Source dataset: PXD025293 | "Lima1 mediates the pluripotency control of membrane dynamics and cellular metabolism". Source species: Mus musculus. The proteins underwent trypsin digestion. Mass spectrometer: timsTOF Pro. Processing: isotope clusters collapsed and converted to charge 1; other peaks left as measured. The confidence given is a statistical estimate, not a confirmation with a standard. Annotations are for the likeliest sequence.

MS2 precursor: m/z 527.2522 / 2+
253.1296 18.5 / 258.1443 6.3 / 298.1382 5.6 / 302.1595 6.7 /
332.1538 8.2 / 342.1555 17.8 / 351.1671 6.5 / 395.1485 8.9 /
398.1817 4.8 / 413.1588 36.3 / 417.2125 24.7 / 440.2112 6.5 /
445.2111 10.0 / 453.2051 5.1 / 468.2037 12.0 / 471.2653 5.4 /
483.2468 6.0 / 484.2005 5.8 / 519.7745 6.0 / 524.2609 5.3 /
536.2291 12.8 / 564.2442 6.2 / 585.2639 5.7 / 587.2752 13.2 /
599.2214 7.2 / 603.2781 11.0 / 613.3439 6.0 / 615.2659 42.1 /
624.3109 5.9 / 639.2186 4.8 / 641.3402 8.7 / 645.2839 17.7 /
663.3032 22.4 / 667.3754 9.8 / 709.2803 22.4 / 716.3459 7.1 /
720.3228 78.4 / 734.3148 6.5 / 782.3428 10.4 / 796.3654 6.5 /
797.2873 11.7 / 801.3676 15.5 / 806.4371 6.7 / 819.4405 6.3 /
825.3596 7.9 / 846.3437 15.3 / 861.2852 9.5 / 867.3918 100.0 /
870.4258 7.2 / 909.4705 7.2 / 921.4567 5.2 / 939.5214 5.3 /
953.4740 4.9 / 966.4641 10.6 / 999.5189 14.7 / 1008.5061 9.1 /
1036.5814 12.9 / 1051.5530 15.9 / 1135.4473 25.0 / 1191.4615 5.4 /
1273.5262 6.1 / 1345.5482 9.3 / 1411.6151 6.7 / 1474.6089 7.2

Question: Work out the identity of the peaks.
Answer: 253.1296: y2 | 332.1538: y5²⁺ | 342.1555: int. FGH | 395.1485: y3-H2O | 413.1588: y3 | 468.2037: int. GHIC[Carbamidomethyl] | 613.3439: a6 | 641.3402: b6 | 663.3032: y5 | 720.3228: y6 | 801.3676: b7 | 867.3918: y7 | 966.4641: y8

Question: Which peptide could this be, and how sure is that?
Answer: SVFGHIC[Carbamidomethyl]PH (prob. 0.99)

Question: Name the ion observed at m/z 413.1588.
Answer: m/z 413.1588: y3, the last 3 residues (CPH), charge 1+.